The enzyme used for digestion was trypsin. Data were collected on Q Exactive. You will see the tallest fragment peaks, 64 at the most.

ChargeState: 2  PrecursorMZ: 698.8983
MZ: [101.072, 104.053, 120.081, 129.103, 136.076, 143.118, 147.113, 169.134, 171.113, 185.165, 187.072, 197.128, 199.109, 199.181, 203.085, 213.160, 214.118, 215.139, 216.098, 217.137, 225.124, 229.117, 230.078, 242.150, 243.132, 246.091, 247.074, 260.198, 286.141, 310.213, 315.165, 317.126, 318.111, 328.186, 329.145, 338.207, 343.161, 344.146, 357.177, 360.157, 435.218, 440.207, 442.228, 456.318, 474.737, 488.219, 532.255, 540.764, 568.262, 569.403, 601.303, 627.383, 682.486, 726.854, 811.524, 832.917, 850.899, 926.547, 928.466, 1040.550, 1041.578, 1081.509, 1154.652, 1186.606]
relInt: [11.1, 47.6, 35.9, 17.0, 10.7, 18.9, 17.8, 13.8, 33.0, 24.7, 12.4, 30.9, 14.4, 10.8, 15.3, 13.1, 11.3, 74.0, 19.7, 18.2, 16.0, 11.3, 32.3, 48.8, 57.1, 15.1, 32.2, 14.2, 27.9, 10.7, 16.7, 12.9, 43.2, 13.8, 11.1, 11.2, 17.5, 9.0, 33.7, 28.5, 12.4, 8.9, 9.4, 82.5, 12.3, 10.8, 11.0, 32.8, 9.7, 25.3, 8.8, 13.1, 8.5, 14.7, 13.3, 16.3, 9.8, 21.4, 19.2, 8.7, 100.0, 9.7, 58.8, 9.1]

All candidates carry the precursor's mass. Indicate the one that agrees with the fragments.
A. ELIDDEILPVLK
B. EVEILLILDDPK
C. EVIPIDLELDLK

Which one? A, ELIDDEILPVLK.

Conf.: 99%
Interpreted peaks:
* 129.10 = y1-H2O
* 147.11 = y1
* 215.14 = a2
* 225.12 = b2-H2O
* 243.13 = b2
* 260.20 = y2
* 310.21 = int(LPV)
* 338.21 = b3-H2O
* 344.15 = int(IDD)
* 456.32 = y4
* 568.26 = b5-H2O
* 569.40 = y5
* 682.49 = y6
* 811.52 = y7
* 926.55 = y8
* 1041.58 = y9
* 1154.65 = y10